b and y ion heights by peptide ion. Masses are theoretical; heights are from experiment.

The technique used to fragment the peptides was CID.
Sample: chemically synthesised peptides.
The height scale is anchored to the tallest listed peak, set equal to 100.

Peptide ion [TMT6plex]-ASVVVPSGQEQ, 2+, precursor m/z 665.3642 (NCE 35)
276.119 1 y2
461.199 3 y4
487.308 3 b3
548.231 1 y5
586.376 14 b4
645.284 86 y6
685.445 100 b5
744.352 13 y7
843.421 2 y8
869.529 2 b7
1054.609 5 b9
1183.652 5 b10

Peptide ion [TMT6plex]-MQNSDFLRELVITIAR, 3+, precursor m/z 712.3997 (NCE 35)
230.648 3 y4 2+
361.211 2 b1
460.288 2 y4
489.269 2 b2
535.838 1 y9 2+
573.372 5 y5
603.312 4 b3
611.316 7 b8 2+
665.914 100 y11 2+
672.440 7 y6
675.837 4 b9 2+
690.344 2 b4
723.427 1 y12 2+
732.379 4 b10 2+
766.943 1 y13 2+
781.914 10 b11 2+
785.524 5 y7
805.371 39 b5
823.965 3 y14 2+
838.456 7 b12 2+
887.994 4 y15 2+
888.979 13 b13 2+
914.567 8 y8
945.521 5 b14 2+
952.440 5 b6
981.040 14 b15 2+
1065.524 2 b7

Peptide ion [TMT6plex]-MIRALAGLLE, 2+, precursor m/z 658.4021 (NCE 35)
261.145 5 y2
361.211 4 b1
407.762 5 b5 2+
421.758 2 y8 2+
431.250 4 y4
443.281 8 b6 2+
471.791 23 b7 2+
474.295 5 b2
478.300 2 y9 2+
502.287 5 y5
528.333 81 b8 2+
584.875 100 b9 2+
615.371 10 y6
630.396 51 b3
686.408 5 y7
701.433 3 b4
814.517 7 b5
842.509 7 y8
885.554 6 b6
942.576 10 b7
955.594 8 y9
1055.660 26 b8
1168.744 3 b9

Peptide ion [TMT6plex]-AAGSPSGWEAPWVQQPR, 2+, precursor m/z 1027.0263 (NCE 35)
301.207 8 b1
372.244 15 b2
400.230 9 y3
429.266 19 b3
491.267 2 y8 2+
516.298 34 b4
528.289 11 y4
613.351 3 b5
627.357 9 y5
648.828 7 y10 2+
700.383 11 b6
720.855 9 y12 2+
757.404 18 b7
769.381 2 y13 2+
812.897 2 y14 2+
813.437 7 y6
876.926 5 y16 2+
910.489 91 y7
943.484 20 b8
981.526 100 y8
1072.526 55 b9
1110.569 24 y9
1143.563 60 b10
1240.616 3 b11
1296.648 10 y10
1353.670 11 y11
1426.695 9 b12
1440.702 9 y12
1525.764 15 b13
1537.755 71 y13
1624.787 10 y14
1653.822 7 b14
1681.808 9 y15
1752.845 14 y16
1781.881 6 b15
1878.934 3 b16